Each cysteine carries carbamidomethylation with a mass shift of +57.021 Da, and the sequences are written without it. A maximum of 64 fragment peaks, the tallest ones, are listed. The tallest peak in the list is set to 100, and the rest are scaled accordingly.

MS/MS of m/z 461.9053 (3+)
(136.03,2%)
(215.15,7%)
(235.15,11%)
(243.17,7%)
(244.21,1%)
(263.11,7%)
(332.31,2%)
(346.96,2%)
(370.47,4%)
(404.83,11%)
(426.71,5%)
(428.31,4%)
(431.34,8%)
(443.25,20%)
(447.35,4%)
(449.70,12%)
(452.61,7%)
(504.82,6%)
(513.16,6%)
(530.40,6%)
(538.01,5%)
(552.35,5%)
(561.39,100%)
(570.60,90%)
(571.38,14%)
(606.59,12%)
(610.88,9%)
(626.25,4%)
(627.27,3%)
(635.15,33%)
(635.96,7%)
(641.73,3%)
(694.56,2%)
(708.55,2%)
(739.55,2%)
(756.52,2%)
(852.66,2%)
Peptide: YVIDHPEVQQR, confident, 99%
Formula: C61H94N18O19
Monoisotopic mass: 1382.6943 Da
Mass error: -0.1 ppm
Bond coverage: 7 of 10
Source protein: Glycosyl transferase, group 1 family protein (NWMN_0527, A0A0H3KB58)
Protein positions: 458-468
Species: Staphylococcus aureus
Precursor neutral mass: 1382.694 Da
Order not fixed by the main ion series: P6-E7, Q9-R11
Peak labels: y9²⁺ = 561.39; a2 = 235.15; y10²⁺ = 610.88; y3 = 431.34; b2 = 263.11; y8²⁺ = 504.82; y4 = 530.40; y9-H2O²⁺ = 552.35; y7²⁺ = 447.35; y6-NH3 = 739.55; y6 = 756.52

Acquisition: This one is from Staphylococcus aureus subsp. aureus str. Newman. Sample conditions: strain: Newman; material: cells; medium: chemically defined medium without methionine; treatment: methionine addition after methionine deprivation; dose: 10 mM methionine. Digest: trypsin. Fragments were measured at unit resolution, so match them within 0.5 m/z.